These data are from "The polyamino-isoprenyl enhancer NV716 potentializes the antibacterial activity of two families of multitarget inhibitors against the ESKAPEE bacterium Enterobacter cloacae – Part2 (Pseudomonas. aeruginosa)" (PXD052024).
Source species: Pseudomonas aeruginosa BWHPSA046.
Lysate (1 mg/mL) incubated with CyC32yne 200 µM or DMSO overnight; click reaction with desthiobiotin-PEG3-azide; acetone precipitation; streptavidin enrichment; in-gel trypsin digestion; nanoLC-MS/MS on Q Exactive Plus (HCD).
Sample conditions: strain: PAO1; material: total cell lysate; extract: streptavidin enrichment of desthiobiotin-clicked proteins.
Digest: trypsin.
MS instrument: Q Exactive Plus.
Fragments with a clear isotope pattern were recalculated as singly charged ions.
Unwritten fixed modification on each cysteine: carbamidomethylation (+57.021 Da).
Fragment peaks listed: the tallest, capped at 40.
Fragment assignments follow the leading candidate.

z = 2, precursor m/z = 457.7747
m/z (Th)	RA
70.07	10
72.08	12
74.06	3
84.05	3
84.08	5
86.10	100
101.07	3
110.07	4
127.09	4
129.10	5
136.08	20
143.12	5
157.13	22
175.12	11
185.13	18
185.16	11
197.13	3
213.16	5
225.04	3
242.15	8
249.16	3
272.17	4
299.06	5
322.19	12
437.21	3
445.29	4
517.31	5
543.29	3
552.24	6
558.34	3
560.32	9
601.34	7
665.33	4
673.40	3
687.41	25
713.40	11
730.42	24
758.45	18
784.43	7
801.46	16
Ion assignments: 175.12: y1; 445.29: y3; 560.32: y4; 673.40: y5; 730.42: y6; 801.46: y7; 185.13: b2; 242.15: b3; 543.29: y4-17; 713.40: y6-17; 784.43: y7-17; 157.13: a2; 72.08: imm. V; 86.10: imm. L/I
Shortlist: {"IAGLDVK(carb)R": "highly likely, 90%"}
Mods: carbamylation on K7
Precursor mass error: +0.4 ppm
Matched intensity: 58%
Bonds covered: 6 of 7
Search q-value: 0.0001
Protein match: Chaperone protein DnaK (dnaK, Q9HV43)
Protein positions: 160-167
Observed mass: 913.535 Da
Order not shown by the fragments: V6-K7